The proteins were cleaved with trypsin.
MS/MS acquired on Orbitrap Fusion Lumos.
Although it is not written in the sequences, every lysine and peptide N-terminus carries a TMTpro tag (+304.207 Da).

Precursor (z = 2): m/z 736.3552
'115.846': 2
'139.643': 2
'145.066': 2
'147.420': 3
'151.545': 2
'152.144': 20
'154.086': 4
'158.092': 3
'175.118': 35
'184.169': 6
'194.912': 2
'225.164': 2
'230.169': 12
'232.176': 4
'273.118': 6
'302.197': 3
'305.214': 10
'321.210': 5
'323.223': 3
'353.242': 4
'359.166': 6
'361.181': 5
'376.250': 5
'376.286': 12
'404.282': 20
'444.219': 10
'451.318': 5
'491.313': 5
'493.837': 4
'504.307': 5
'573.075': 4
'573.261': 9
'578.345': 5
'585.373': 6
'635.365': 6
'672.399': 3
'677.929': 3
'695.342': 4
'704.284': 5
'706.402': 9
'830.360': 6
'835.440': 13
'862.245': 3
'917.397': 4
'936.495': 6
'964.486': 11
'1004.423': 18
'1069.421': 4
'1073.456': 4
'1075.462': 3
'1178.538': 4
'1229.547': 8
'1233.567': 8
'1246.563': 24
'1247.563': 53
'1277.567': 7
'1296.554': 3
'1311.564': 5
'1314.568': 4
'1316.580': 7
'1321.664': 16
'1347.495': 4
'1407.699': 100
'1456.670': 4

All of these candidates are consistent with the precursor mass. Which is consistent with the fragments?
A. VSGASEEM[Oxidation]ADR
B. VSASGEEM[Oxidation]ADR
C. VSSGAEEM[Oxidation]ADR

Result: C, VSSGAEEM[Oxidation]ADR. Count of matched b and y ions: 7 for A, 7 for B and 9 for C.

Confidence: secure, 99%
Marked peaks: y1-NH3 at 158.092, y1 at 175.118, y2-NH3 at 273.118, cleaved tag at 305.214, y3 at 361.181, a1 at 376.286, b1 at 404.282, y4-CH4SO at 444.219, b2 at 491.313, y5-CH4SO at 573.261, b3 at 578.345, b4 at 635.365, b5 at 706.402, y8-CH4SO at 830.360, b6 at 835.440, y9-CH4SO at 917.397, a7 at 936.495, b7 at 964.486, y10-CH4SO at 1004.423